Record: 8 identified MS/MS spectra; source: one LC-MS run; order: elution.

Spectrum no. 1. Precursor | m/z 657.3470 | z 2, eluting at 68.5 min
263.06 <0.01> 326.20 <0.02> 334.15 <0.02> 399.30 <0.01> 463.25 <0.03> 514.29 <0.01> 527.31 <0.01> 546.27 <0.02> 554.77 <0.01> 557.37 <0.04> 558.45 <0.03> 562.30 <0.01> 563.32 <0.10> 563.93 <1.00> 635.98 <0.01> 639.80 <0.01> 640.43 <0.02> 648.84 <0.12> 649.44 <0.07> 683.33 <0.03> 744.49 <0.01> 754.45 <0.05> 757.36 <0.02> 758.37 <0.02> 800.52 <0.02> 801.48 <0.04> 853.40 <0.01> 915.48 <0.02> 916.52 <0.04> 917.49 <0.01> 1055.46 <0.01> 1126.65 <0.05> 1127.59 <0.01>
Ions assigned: 399.30 -> b4, 514.29 -> b5, 557.37 -> y5, 563.32 -> y11(2+), 757.36 -> b8, 800.52 -> y8
Putative IDs:
  STPIDGGEPSILK (confidence 0.90)
Bonds covered: 4 of 12
Organism: Prymnesium parvum

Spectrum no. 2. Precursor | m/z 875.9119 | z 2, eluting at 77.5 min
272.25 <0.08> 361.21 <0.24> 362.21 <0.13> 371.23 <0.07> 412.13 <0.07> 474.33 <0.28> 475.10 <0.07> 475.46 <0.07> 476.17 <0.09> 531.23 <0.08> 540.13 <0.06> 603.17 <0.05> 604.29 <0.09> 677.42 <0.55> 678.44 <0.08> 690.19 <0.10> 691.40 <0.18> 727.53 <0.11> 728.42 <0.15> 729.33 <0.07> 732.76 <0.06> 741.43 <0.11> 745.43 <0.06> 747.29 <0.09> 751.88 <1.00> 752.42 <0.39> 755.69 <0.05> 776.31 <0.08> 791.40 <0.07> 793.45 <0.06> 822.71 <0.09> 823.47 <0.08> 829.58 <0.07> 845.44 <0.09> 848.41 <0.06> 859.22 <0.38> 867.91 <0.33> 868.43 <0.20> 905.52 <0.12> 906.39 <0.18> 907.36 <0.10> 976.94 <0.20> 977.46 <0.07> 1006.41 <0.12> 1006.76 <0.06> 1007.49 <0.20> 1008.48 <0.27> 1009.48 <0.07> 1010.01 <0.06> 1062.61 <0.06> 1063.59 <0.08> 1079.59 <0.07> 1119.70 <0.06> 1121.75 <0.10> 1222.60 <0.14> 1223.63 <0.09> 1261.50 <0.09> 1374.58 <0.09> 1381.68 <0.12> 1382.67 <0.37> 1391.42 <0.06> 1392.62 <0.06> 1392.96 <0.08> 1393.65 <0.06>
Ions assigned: 272.25 -> b3, 361.21 -> y3, 371.23 -> b4, 474.33 -> y4, 531.23 -> b5, 603.17 -> y5, 604.29 -> a6, 690.19 -> y6, 727.53 -> b7-H2O, 745.43 -> b7, 791.40 -> y7, 905.52 -> y8, 1006.41 -> y9, 1119.70 -> y10
Putative IDs:
  DGVVC(cam)TITNTSEIGER (confidence 0.90)
Bonds covered: 11 of 15
Organism: Prymnesium parvum

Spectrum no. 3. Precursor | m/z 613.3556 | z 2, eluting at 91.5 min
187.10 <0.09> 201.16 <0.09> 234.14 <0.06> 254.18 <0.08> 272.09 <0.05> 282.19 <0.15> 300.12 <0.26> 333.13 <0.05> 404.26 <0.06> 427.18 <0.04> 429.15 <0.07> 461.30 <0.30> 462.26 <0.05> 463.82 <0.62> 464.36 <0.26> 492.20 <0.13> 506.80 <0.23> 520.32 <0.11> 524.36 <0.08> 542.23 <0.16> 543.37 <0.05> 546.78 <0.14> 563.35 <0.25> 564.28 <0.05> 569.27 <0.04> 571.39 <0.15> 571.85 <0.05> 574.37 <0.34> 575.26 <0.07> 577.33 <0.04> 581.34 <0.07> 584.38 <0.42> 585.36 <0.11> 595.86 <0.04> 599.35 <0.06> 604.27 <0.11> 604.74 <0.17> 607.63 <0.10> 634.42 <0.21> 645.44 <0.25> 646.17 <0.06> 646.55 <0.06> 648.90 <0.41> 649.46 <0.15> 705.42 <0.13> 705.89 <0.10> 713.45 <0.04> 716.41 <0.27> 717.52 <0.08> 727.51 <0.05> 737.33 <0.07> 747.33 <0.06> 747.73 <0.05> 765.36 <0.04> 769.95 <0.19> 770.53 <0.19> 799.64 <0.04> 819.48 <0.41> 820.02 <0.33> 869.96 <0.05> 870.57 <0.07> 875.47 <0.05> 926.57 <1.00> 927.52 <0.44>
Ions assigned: 187.10 -> b2, 234.14 -> y2, 272.09 -> a3, 282.19 -> b3-H2O, 300.12 -> b3, 333.13 -> y3, 404.26 -> y4, 461.30 -> y5, 462.26 -> y5 isotope, 463.82 -> y10(2+), 492.20 -> b5-H2O, 520.32 -> y11(2+), 563.35 -> b6-H2O, 564.28 -> b6-H2O isotope, 574.37 -> y6, 575.26 -> y6 isotope, 581.34 -> b6, 604.27 -> p-H2O(2+), 634.42 -> b7-H2O, 645.44 -> y7, 716.41 -> y8, 717.52 -> y8 isotope, 765.36 -> b8, 875.47 -> b10-H2O, 926.57 -> y10, 927.52 -> y10 isotope
Putative IDs:
  EGLPLAALGAVSK (confidence 0.99)
Bonds covered: 9 of 12
Organism: Prymnesium parvum

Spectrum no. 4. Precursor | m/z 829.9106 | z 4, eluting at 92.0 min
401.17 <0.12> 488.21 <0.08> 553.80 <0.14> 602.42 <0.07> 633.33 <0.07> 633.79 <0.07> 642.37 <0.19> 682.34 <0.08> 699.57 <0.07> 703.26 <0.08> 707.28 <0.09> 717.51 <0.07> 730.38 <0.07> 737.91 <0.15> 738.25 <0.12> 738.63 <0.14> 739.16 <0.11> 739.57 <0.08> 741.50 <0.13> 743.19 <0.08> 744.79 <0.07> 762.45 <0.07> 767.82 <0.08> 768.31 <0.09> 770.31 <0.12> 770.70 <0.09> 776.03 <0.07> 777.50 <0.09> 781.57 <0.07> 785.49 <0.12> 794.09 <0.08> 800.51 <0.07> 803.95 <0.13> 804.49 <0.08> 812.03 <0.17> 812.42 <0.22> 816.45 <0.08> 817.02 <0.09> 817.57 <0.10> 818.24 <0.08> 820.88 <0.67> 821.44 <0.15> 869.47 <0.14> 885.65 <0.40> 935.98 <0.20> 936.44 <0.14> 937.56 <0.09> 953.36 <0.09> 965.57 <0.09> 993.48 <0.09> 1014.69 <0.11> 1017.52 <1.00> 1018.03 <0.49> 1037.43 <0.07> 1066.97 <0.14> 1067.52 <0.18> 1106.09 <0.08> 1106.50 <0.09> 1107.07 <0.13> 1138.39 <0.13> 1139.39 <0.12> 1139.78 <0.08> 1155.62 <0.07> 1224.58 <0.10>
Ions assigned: 553.80 -> y9(2+), 642.37 -> b14(2+), 682.34 -> b7-NH3, 717.51 -> y6, 730.38 -> y13(2+), 737.91 -> b22(3+), 770.31 -> b8, 803.95 -> y14(2+), 817.02 -> y22(3+), 869.47 -> b9, 885.65 -> y15(2+), 935.98 -> y16(2+), 965.57 -> b11-H2O, 993.48 -> b19(2+), 1017.52 -> y17(2+), 1067.52 -> y18(2+), 1106.09 -> b22(2+), 1106.50 -> y9, 1224.58 -> y22(2+)
Putative IDs:
  KPESGLSAVGGNSVYTYFKPGAPEYAELEQK (confidence 0.90)
Bonds covered: 11 of 30
Organism: Prymnesium parvum

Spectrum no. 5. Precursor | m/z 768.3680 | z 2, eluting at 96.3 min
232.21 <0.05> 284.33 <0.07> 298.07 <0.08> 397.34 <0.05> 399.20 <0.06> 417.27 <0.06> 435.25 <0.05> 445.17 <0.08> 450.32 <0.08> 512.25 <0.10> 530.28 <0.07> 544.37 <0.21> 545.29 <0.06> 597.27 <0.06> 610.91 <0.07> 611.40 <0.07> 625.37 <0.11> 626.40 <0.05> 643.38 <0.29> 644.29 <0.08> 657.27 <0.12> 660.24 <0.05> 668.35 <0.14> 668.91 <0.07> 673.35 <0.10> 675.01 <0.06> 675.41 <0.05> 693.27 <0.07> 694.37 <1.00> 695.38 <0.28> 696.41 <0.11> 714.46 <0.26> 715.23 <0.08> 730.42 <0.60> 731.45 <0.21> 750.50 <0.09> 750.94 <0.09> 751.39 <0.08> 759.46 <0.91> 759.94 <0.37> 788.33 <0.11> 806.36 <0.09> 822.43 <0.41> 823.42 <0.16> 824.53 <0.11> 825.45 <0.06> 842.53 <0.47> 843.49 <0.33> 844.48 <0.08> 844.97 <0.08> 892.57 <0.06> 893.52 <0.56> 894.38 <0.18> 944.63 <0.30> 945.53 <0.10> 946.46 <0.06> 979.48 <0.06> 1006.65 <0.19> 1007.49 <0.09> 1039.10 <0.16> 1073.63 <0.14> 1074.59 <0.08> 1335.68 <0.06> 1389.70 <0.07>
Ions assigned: 284.33 -> y2, 298.07 -> b3-H2O, 397.34 -> y3, 435.25 -> a4, 445.17 -> b4-H2O, 544.37 -> y4, 545.29 -> y4 isotope, 610.91 -> y10(2+), 668.35 -> y11(2+), 673.35 -> y5, 675.41 -> b6-H2O, 693.27 -> b6, 730.42 -> y6, 731.45 -> y6 isotope, 759.46 -> p-H2O(2+), 788.33 -> b7-H2O, 806.36 -> b7, 843.49 -> y7, 844.48 -> y7 isotope, 944.63 -> y8, 945.53 -> y8 isotope, 1073.63 -> y9, 1074.59 -> y9 isotope, 1335.68 -> y11
Putative IDs:
  EADFETIGEFLHK (confidence 0.99)
Bonds covered: 10 of 12
Organism: Prymnesium parvum

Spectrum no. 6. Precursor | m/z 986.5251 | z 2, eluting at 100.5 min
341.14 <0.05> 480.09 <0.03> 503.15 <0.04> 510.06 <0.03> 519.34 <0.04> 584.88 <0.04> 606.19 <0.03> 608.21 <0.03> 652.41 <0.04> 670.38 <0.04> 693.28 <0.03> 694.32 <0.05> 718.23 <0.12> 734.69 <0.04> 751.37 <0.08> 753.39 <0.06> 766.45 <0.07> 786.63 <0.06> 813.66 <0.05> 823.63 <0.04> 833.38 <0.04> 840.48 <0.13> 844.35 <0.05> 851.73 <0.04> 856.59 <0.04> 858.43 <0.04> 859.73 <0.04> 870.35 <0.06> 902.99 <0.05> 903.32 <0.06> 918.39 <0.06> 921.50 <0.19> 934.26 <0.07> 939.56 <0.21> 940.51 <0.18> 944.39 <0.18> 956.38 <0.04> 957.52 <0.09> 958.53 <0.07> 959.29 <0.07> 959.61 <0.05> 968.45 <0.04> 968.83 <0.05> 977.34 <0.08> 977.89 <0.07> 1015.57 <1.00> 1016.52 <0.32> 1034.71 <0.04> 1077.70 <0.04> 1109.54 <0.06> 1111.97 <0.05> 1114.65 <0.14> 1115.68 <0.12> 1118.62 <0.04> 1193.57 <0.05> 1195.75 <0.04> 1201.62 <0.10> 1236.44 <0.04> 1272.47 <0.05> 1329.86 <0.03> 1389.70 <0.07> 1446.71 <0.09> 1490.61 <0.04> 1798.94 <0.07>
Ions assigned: 519.34 -> y4, 652.41 -> b7-H2O, 670.38 -> b7, 718.23 -> y6, 753.39 -> b8-H2O, 840.48 -> b9-H2O, 858.43 -> b9, 918.39 -> y8, 939.56 -> b10-H2O, 957.52 -> b10, 958.53 -> b10 isotope, 977.34 -> p-H2O(2+), 1015.57 -> y9, 1016.52 -> y9 isotope, 1114.65 -> y10, 1115.68 -> y10 isotope, 1201.62 -> y11, 1389.70 -> y13, 1446.71 -> y14
Putative IDs:
  LLDALGSTSVPTVQAALC(cam)R (confidence 0.99)
Bonds covered: 9 of 18
Organism: Prymnesium parvum

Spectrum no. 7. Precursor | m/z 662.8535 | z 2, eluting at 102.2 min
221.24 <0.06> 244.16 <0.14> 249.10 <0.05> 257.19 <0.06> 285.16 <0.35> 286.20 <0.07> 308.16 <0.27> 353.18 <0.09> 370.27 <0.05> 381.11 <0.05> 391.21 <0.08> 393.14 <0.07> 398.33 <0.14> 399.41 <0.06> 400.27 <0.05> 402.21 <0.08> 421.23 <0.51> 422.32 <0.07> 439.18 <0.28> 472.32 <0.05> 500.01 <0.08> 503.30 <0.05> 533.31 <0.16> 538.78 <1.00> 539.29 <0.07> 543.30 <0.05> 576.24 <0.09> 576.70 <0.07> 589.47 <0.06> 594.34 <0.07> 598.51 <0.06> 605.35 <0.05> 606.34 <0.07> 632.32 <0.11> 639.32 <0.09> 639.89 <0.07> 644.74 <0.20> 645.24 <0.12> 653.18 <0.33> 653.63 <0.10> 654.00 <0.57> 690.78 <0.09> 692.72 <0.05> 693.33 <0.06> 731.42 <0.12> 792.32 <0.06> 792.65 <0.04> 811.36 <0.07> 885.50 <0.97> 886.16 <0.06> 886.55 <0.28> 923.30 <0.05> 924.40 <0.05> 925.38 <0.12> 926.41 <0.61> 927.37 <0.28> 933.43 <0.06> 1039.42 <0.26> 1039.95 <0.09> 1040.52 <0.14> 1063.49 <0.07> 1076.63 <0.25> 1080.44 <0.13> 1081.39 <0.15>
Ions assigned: 221.24 -> a2, 249.10 -> b2, 402.21 -> y3, 533.31 -> y4, 538.78 -> y9(2+), 576.24 -> b5-H2O, 589.47 -> y10(2+), 594.34 -> b5, 632.32 -> y5, 654.00 -> p-H2O(2+), 693.33 -> b6, 731.42 -> y6, 792.32 -> b7, 923.30 -> b8, 1076.63 -> y9
Putative IDs:
  FTPTFVVMNLR (confidence 0.99)
Bonds covered: 6 of 10
Organism: Prymnesium parvum

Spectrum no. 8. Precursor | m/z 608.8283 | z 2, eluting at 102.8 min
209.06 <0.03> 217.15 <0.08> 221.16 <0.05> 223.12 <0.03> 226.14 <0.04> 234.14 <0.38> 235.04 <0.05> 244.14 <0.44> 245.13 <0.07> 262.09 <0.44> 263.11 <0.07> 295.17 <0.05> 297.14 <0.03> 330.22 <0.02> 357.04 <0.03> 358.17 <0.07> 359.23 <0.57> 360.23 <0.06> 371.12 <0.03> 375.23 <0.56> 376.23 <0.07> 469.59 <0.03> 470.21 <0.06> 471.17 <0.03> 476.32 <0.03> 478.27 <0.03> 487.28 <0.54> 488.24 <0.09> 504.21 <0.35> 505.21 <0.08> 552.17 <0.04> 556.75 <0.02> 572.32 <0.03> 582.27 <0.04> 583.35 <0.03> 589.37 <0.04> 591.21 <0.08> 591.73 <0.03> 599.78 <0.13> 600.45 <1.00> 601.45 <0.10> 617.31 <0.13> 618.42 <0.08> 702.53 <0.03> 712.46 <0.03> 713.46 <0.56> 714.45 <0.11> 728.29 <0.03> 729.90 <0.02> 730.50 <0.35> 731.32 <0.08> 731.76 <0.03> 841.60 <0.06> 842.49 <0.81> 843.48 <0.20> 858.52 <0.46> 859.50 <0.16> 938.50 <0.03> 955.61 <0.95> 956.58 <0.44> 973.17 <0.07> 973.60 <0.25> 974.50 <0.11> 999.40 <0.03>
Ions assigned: 226.14 -> y2-H2O, 234.14 -> a2, 244.14 -> y2 or b2-H2O, 262.09 -> b2, 358.17 -> b3-NH3, 359.23 -> y3, 360.23 -> y3 isotope, 375.23 -> b3, 376.23 -> b3 isotope, 470.21 -> y4-NH3, 476.32 -> a4, 478.27 -> y8(2+), 487.28 -> y4, 488.24 -> y4 isotope, 504.21 -> b4, 505.21 -> b4 isotope, 582.27 -> y5-H2O, 589.37 -> a5, 599.78 -> p-H2O(2+), 617.31 -> b5, 712.46 -> b6-H2O, 713.46 -> y6, 714.45 -> y6 isotope, 730.50 -> b6, 731.32 -> b6 isotope, 842.49 -> y7, 843.48 -> y7 isotope, 858.52 -> b7, 859.50 -> b7 isotope, 938.50 -> y8-NH3, 955.61 -> y8, 956.58 -> y8 isotope, 973.60 -> b8, 974.50 -> b8 isotope
Putative IDs:
  NFLELLQDPK (confidence 0.99)
Bonds covered: 7 of 9
Organism: Prymnesium parvum

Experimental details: Sample organism: Prymnesium parvum. Digestion enzyme: trypsin. Instrument: Orbitrap Fusion; fragmentation: CID. Expect fragment mass errors of up to 0.5 m/z.